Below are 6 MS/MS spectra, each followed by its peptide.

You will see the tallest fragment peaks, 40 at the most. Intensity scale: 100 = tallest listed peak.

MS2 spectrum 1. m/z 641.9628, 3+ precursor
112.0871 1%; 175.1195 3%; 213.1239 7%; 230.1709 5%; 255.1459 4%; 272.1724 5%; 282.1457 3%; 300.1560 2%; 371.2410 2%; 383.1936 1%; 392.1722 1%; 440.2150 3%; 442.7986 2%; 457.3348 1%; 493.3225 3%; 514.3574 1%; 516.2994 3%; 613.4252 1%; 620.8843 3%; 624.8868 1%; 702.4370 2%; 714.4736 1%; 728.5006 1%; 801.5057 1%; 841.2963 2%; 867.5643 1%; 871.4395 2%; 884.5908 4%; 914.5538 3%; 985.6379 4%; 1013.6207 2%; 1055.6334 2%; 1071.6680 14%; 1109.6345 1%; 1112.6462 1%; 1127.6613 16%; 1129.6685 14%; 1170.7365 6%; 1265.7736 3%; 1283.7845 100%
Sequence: [TMT6plex]-TGQPEELVSC[Carbamidomethyl]SDC[Carbamidomethyl]GR, 90%
Modifications: a TMT 6/10/11-plex tag on the N-terminus, carbamidomethylation on C10 and carbamidomethylation on C13 | Error: +0.0 ppm | Bonds covered: 5 of 14 | Observed mass: 1922.867 Da
Fragment matches: imm. R-NH3 = 112.0871, y1 = 175.1195, tag ion = 230.1709, y3 = 392.1722, b3 = 516.2994, y7 = 841.2963, b6 = 871.4395

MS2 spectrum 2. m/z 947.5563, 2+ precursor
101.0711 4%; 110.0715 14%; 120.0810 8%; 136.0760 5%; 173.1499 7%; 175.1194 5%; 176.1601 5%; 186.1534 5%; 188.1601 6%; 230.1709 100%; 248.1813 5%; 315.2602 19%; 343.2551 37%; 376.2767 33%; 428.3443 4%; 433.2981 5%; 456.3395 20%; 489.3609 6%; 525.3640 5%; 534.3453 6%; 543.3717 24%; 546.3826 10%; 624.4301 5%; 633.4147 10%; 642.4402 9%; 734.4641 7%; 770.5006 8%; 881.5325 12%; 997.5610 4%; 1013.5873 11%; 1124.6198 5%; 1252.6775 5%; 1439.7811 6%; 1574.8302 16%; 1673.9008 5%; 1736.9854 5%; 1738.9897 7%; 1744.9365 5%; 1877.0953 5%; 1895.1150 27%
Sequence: [TMT6plex]-LLSVQQDFTSGLK[TMT6plex], 99%
Modifications: a TMT 6/10/11-plex tag on the N-terminus and a TMT 6/10/11-plex tag on K13 | Error: +0.2 ppm | Bonds covered: 11 of 12 | Observed mass: 1893.098 Da
Fragment matches: imm. Q = 101.0711, imm. F = 120.0810, tag ion = 230.1709, a1 = 315.2602, b1 = 343.2551, y1 = 376.2767, a2 = 428.3443, b2 = 456.3395, y2 = 489.3609, b3-H2O = 525.3640, b3 = 543.3717, y3 = 546.3826, b4-H2O = 624.4301, y4 = 633.4147, b4 = 642.4402, y5 = 734.4641, b5 = 770.5006, y6 = 881.5325, b7 = 1013.5873, y8 = 1124.6198, y9 = 1252.6775

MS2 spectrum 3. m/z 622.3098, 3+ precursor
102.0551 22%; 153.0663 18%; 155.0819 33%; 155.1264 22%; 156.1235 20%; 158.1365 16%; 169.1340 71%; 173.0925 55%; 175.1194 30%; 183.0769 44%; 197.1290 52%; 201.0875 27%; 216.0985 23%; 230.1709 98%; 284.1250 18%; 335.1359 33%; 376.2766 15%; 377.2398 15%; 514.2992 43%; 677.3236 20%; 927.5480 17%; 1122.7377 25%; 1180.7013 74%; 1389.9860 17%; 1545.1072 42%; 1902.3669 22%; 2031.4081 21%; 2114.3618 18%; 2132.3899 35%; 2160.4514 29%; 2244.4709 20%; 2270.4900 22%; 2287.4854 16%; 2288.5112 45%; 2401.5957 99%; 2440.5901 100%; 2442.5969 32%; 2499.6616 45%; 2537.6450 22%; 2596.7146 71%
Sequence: [TMT6plex]-FHPNSNYVATGSADR, 90%
Modifications: a TMT 6/10/11-plex tag on the N-terminus | Error: +0.5 ppm | Bonds covered: 4 of 14 | Observed mass: 1863.908 Da
Fragment matches: y1 = 175.1194, y4-NH3++ = 216.0985, tag ion = 230.1709, b1 = 377.2398, b2 = 514.2992, y7 = 677.3236

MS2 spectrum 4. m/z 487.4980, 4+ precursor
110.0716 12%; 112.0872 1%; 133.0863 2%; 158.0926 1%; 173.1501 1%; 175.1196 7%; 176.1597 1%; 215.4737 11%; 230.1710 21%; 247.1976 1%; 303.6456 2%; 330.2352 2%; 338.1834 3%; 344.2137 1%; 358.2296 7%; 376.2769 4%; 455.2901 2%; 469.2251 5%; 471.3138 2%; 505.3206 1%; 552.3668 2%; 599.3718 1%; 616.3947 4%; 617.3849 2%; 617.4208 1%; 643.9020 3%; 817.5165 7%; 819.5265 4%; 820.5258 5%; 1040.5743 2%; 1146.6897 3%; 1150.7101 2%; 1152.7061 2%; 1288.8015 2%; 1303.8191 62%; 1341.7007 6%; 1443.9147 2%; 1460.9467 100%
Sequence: [TMT6plex]-NVQRPESVSDHMYR, 90%
Modifications: a TMT 6/10/11-plex tag on the N-terminus | Error: -0.1 ppm | Bonds covered: 6 of 13 | Observed mass: 1945.963 Da
Fragment matches: imm. H = 110.0716, imm. R-NH3 = 112.0872, y1-NH3 = 158.0926, y1 = 175.1196, tag ion = 230.1710, y4++ = 303.6456, y2 = 338.1834, b1 = 344.2137, y3 = 469.2251, b7 = 1040.5743, b10 = 1341.7007

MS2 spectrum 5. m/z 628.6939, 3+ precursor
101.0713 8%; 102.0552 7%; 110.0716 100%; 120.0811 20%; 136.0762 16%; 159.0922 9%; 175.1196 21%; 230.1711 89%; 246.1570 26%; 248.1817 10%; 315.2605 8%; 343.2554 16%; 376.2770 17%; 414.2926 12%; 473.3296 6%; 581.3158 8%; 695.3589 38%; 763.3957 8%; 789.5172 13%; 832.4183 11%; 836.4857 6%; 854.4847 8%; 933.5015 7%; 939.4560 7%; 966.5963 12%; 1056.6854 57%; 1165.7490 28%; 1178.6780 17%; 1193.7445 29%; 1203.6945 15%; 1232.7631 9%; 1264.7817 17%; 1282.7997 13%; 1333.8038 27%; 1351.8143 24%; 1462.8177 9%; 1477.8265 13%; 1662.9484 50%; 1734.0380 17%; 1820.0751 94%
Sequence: [TMT6plex]-LALDM[Oxidation]EISAYRK[TMT6plex], 90%
Modifications: a TMT 6/10/11-plex tag on the N-terminus, oxidation on M5 and a TMT 6/10/11-plex tag on K12 | Error: +0.3 ppm | Bonds covered: 4 of 11 | Observed mass: 1883.060 Da
Fragment matches: imm. E = 102.0552, imm. Y = 136.0762, tag ion = 230.1711, a1 = 315.2605, b1 = 343.2554, y1 = 376.2770, b2 = 414.2926, y5-NH3 = 836.4857, b6-CH4SO = 854.4847, y6 = 966.5963, y8-CH4SO = 1178.6780, y11-CH4SO = 1477.8265

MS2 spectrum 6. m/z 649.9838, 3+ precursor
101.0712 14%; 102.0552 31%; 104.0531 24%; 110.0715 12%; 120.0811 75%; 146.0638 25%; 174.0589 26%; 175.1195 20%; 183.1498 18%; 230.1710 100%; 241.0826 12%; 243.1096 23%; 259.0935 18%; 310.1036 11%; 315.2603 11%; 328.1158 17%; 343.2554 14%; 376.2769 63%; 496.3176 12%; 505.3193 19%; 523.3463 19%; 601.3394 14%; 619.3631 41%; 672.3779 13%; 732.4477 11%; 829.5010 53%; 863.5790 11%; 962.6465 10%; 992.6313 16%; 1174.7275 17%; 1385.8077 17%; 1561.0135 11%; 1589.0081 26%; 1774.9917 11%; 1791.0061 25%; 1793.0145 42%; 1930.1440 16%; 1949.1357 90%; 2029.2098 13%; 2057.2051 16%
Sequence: [Acetyl]-MEESVNQMQPLNEK[TMT6plex], 90%
Modifications: acetylation on the N-terminus and a TMT 6/10/11-plex tag on K14 | Error: +0.8 ppm | Bonds covered: 6 of 13 | Observed mass: 1946.930 Da
Fragment matches: imm. Q = 101.0712, imm. E = 102.0552, imm. M = 104.0531, a1 = 146.0638, b1 = 174.0589, tag ion = 230.1710, y1 = 376.2769, y2 = 505.3193, y3 = 619.3631, y4 = 732.4477, y5 = 829.5010

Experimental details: Organism(s): Homo sapiens. Peptides were generated by digestion with trypsin. Instrument of acquisition: Q Exactive HF-X. The software merged each recognised isotope cluster into one peak at charge 1.